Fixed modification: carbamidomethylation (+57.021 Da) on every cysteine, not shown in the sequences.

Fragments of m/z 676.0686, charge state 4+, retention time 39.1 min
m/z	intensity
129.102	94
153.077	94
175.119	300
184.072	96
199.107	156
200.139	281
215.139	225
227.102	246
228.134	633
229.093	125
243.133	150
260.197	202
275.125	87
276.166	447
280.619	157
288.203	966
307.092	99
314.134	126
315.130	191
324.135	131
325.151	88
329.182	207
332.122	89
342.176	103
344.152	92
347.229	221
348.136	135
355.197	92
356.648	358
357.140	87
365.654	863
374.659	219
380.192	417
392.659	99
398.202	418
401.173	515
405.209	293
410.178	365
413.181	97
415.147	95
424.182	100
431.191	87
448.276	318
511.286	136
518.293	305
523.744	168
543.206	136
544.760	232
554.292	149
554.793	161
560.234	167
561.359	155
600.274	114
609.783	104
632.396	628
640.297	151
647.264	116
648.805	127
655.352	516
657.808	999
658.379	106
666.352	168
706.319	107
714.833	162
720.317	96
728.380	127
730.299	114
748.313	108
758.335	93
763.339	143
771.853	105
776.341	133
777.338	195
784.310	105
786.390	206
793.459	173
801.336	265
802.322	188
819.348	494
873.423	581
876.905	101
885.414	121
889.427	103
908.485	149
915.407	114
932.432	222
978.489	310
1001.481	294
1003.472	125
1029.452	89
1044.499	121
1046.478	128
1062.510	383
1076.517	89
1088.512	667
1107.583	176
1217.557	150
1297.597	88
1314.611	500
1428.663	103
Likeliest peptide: (carb)-HHNQSTAINLNNPESQSMHLETR
Est. probability: 99%
Modifications: carbamylation on the N-terminus; Chemical formula: C109H173N39O40S; Precursor error: +1.1 ppm; Bond coverage: 19 of 22; Measured neutral mass: 2700.245 Da; Order not shown by the fragments: H1-Q4
Peak annotations: y1 (175.119) | y2 (276.166) | y3 (405.209) | y4 (518.293) | y5 (655.352) | y6 (786.390) | y7 (873.423) | y8 (1001.481) | y9 (1088.512) | y9 2+ (544.760) | y10 (1217.557) | y11 (1314.611) | y11 2+ (657.808) | y12 (1428.663) | y12 2+ (714.833) | y13 2+ (771.853) | y15 2+ (885.414) | b4 (560.234) | b4 2+ (280.619) | b5 (647.264) | b5 2+ (324.135) | b6 (748.313) | b6 2+ (374.659) | b7 (819.348) | b7 2+ (410.178) | b8 (932.432) | b9 (1046.478) | b9 2+ (523.744) | y10-H2O 2+ (600.274) | y11-H2O 2+ (648.805) | y12-NH3 2+ (706.319) | y13-NH3 2+ (763.339) | y15-NH3 2+ (876.905) | y19-H2O 2+ (1062.510) | b3-NH3 (415.147) | b4-NH3 (543.206) | b5-H2O 2+ (315.130) | b6-H2O (730.299) | b6-H2O 2+ (365.654) | b7-H2O (801.336) | b7-NH3 (802.322) | b7-H2O 2+ (401.173) | b8-NH3 (915.407) | b9-NH3 (1029.452) | a1 (153.077) | a6 (720.317) | int PE-CO (199.107) | int IN-CO (200.139) | int LE-CO (215.139) | int PE (227.102) | int IN (228.134) | int NN (229.093) | int LE (243.133) | int PES (314.134) | int NLN (342.176) | int HLE (380.192) | int NQST (431.191)

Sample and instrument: The sample originates from Homo sapiens. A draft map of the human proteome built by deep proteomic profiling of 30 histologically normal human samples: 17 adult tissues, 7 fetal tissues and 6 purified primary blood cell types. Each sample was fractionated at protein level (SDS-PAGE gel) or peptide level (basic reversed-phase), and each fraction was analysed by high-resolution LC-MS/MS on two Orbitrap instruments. Experimental condition: clinical group: histologically normal; time: adult; material: CD4+ T cells; extract: basic reversed-phase peptide fractionation; method: basic reversed-phase fractionation, LTQ Orbitrap Elite; fraction: 14. Proteins were subjected to digestion with trypsin. These are HCD spectra.